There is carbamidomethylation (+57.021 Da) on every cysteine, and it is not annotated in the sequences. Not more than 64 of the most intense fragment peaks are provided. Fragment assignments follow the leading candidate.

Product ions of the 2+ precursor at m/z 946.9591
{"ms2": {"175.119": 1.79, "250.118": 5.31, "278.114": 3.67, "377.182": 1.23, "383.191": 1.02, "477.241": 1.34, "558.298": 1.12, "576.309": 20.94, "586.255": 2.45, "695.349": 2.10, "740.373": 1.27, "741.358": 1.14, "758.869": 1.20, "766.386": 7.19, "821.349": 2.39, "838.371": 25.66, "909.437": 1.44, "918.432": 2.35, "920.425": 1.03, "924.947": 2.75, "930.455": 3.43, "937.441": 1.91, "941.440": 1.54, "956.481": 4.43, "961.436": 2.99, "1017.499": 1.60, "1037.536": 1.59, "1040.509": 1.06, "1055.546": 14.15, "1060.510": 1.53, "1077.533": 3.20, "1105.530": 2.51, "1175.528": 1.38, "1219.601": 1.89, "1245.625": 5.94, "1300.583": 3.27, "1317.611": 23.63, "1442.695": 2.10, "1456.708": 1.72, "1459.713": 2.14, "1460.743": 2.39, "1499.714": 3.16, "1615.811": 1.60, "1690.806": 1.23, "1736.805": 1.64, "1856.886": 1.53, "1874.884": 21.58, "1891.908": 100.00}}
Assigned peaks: 175.12 = y1 | 250.12 = a2 | 278.11 = b2 | 377.18 = b3 | 383.19 = APDV internal | 477.24 = y5 | 558.30 = y6-H2O | 576.31 = y6 | 758.87 = y16²⁺ | 821.35 = b8-NH3 | 838.37 = b8 | 937.44 = b9 | 956.48 = y10 | 1037.54 = y11-H2O | 1055.55 = y11 | 1077.53 = a11 | 1105.53 = b11 | 1175.53 = y12-NH3 | 1300.58 = b13-NH3 | 1317.61 = b13 | 1442.70 = y15-NH3 | 1459.71 = y15 | 1499.71 = y16-NH3 | 1615.81 = y17
Candidates:
1. NYVGPGIDVPAPDVGTSGR with a sodium ion in place of a proton (+21.982 Da) (unlocalised) (probable)
Protein: Glutamate dehydrogenase (g.30546, A0A1B6F7Z4)
Protein positions: 198-216

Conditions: The sample: organism: Cuerna striata; material: spermatostyles (pooled from several males); extract: SDS-PAGE gel slice, in-gel tryptic digest; fraction: gel slice 3. The sample was digested using trypsin. The data come from Orbitrap Fusion Lumos.